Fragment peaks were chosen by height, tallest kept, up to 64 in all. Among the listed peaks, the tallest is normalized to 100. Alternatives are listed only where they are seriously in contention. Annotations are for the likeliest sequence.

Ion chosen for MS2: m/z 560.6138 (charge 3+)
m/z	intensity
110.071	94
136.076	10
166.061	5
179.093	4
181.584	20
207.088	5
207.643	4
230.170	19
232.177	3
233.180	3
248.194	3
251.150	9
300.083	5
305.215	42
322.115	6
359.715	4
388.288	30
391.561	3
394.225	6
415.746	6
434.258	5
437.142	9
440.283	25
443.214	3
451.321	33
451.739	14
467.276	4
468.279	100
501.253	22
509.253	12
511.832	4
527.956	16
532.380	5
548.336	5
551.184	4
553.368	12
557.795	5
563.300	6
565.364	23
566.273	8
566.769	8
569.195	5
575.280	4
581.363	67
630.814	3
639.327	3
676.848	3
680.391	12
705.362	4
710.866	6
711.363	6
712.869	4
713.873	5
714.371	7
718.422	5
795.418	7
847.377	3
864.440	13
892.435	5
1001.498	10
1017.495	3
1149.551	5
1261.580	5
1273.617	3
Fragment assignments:
468.279 b1
110.071 Imm-H
581.363 b2
305.215 whole tag
451.321 y1
440.283 a1
565.364 y2
501.253 y6-H3PO4^2
527.956 precursor-H3PO4^3
451.739 b5-H3PO4^2
864.440 y5-H3PO4
509.253 b6-H3PO4^2
680.391 y3
553.368 a2
136.076 Imm-Y
1001.498 y6-H3PO4
251.150 internal-IH
566.273 b7-H3PO4^2
795.418 y4
394.225 b4-H3PO4^2
557.795 y7-H3PO4^2
718.422 b3
548.336 y2-NH3
359.715 b3^2
443.214 b4^2
1017.495 b6-H3PO4
Possible peptides:
- (+304.21)-YIHS(+79.97)DDNK(+304.21) (near certain)
Backbone bonds with an ion: 7 of 7
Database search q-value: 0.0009
Stretches of unproven order: none

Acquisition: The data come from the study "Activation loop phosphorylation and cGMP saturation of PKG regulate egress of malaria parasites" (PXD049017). The sample was prepared from Plasmodium falciparum 3D7. Conditions of this sample: strain: 3D7; material: schizonts; treatment: compound 2 for 2 h then washout for 15 min; extract: phosphopeptides (SMOAC TiO2 and Fe-NTA), high pH reversed-phase fraction; tmt mix: PKG-GFP control, pkg T695A and pkg T695E lines (rapamycin treated), 3 biological x 2 technical replicates; fraction: 4. The digestion used trypsin. MS2 spectra: HCD, acquired on Orbitrap Eclipse.